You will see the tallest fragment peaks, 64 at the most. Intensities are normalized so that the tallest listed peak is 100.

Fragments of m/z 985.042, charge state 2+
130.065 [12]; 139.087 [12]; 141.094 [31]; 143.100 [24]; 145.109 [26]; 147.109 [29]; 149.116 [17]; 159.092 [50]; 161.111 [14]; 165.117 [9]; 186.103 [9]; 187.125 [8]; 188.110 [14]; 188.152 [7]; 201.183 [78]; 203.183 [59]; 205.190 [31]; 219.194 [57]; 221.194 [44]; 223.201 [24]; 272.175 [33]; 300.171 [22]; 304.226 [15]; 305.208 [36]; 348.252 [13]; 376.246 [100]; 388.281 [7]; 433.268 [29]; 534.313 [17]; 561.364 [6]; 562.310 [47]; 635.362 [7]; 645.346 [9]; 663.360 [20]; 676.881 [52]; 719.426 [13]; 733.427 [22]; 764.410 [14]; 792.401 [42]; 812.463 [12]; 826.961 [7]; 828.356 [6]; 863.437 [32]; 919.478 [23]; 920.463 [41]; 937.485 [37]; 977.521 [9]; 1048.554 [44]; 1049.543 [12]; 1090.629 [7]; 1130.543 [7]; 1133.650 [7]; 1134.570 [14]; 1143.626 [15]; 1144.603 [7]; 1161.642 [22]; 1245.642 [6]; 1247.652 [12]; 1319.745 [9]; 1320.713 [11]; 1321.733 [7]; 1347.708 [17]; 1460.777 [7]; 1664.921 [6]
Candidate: [iTRAQ8plex]-AGETEAGK[iTRAQ8plex]LWIGE - confident
Modifications: an iTRAQ 8-plex tag on the N-terminus and an iTRAQ 8-plex tag on K8 | Elemental formula: C74[13C]14H141N21[15N]2O27 | Calculated monoisotopic mass: 1968.0778 Da | Protein match: inorganic diphosphatase (PTTT1_LOCUS15833, A0A8J9S6N0) | Order not fixed by the main ion series: W10-E13
Annotated peaks: 159.092 (imm. W) | 348.252 (a1) | 376.246 (b1) | 433.268 (b2) | 534.313 (a3) | 561.364 (int. AGK[iTRAQ8plex]) | 562.310 (b3) | 635.362 (a4) | 645.346 (b4-18) | 663.360 (b4) | 676.881 (b8(2+)) | 733.427 (b9(2+)) | 764.410 (a5) | 792.401 (b5) | 863.437 (b6) | 920.463 (b7)

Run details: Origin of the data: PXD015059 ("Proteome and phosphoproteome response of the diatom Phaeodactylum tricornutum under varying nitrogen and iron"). The analysed material came from Phaeodactylum tricornutum. The sample: material: cells. The digesting enzyme was trypsin. Mass spectrometer: LTQ Orbitrap Velos.